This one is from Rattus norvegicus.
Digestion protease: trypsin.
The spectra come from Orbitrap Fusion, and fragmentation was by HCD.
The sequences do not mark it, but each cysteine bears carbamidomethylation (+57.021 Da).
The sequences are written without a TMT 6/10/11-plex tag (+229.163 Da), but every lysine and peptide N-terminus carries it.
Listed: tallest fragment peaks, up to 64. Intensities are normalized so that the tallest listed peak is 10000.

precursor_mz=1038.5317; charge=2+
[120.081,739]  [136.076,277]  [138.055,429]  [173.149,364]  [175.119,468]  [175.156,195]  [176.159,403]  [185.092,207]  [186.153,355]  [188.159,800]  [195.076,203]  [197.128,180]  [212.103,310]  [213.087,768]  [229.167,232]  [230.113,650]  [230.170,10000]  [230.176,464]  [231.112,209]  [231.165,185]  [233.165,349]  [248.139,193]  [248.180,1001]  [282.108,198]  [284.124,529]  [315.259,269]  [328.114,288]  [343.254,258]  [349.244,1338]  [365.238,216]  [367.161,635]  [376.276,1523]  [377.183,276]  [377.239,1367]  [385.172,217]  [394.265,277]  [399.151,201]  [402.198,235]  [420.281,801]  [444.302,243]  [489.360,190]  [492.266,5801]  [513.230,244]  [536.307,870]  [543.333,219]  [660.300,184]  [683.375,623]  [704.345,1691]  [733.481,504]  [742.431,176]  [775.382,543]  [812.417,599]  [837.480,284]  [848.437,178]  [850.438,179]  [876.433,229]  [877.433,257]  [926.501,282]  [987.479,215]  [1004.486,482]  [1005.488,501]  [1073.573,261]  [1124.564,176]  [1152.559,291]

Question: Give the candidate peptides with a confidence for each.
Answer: FDPDATQFIEFCK (confidence 0.99)

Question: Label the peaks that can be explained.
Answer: immonium F = 120.081, intact tag = 230.170, internal-PDA = 284.124, internal-DPD = 328.114, a1+ = 349.244, y1+ = 376.276, internal-TQF = 377.183, b1+ = 377.239, internal-PDAT = 385.172, internal-DPDA = 399.151, b2+ = 492.266, internal-PDATQ = 513.230, y2+ = 536.307, internal-PDATQF = 660.300, y3+ = 683.375, b4+ = 704.345, b5+ = 775.382, y4+ = 812.417, a6+ = 848.437, b6+ = 876.433, b6+ 13C = 877.433, b7+ = 1004.486, b7+ 13C = 1005.488

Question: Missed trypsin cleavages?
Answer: None.

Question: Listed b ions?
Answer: b1, b2, b4, b5, b6 and b7.

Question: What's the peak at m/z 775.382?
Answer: At m/z 775.382 the ion is b5+, which denotes the first 5 residues (FDPDA), charge 1+.